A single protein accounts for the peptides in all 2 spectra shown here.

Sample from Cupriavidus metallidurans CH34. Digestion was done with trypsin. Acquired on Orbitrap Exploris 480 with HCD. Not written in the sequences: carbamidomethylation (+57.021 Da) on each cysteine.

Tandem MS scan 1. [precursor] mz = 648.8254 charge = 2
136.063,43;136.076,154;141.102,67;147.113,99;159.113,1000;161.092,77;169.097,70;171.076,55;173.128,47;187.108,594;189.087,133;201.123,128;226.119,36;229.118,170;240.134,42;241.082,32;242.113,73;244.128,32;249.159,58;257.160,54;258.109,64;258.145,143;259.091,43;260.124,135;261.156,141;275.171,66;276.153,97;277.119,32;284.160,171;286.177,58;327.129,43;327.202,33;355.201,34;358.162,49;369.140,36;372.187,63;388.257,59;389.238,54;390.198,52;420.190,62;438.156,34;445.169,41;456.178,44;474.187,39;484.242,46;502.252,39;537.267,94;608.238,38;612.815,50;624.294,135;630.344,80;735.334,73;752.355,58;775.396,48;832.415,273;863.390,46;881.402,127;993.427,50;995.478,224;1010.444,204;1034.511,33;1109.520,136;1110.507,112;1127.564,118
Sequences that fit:
1. TSIYGGSNEIQK [99%]
Fragment matches:
136.076 imm(Y)
147.113 y(1)
161.092 a(2)
171.076 b(2)-18
189.087 b(2)
257.160 y(2)-18
258.145 y(2)-17
275.171 y(2)
284.160 b(3)-18
388.257 y(3)
775.396 y(7)
832.415 y(8)
995.478 y(9)
Looks chimeric with: SVVEEQSFENK [z=2] - b(2) 187.108, y(2) 261.156, b(3) 286.177, y(3) 390.198, y(4) 537.267, y(5) 624.294, y(6) 752.355, y(7) 881.402, y(8) 1010.444

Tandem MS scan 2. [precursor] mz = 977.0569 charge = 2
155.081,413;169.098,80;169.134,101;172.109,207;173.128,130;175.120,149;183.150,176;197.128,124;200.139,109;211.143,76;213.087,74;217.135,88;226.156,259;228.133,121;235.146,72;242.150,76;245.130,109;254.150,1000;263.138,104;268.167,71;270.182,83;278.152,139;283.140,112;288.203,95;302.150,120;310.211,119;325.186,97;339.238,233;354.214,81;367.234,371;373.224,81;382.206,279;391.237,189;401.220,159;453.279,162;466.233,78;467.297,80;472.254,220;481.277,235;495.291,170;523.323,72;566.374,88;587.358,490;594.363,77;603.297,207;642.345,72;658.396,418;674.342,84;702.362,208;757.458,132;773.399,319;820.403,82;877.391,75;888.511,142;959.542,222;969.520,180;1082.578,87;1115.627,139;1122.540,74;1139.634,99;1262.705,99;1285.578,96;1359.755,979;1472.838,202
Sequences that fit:
1. VGAPGVLPFGVAMVAPVIMK [99%]
Fragment matches:
200.139 a(3)
228.133 b(3)
254.150 internal PGV
268.167 internal VAP
270.182 internal GVL
278.152 y(2)
283.140 internal GAPG
302.150 internal PFG
310.211 internal VLP
325.186 b(4)
354.214 a(5)
367.234 internal PGVL
373.224 y(3)-18
382.206 b(5)
391.237 y(3)
401.220 internal PFGV
453.279 a(6)
472.254 internal PFGVA
481.277 b(6)
587.358 y(5)
594.363 b(7)
603.297 internal PFGVAM
658.396 y(6)
757.458 y(7)
888.511 y(8)
959.542 y(9)
1115.627 y(11)
1262.705 y(12)
1359.755 y(13)
1472.838 y(14)

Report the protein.
Acyl-CoA dehydrogenase (Rmet_0944, Q1LPU6).

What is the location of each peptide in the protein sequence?
VGAPGVLPFGVAMVAPVIMK (84-103), TSIYGGSNEIQK (379-390).

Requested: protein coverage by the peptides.
That is 32 of 400 residues, so 8%.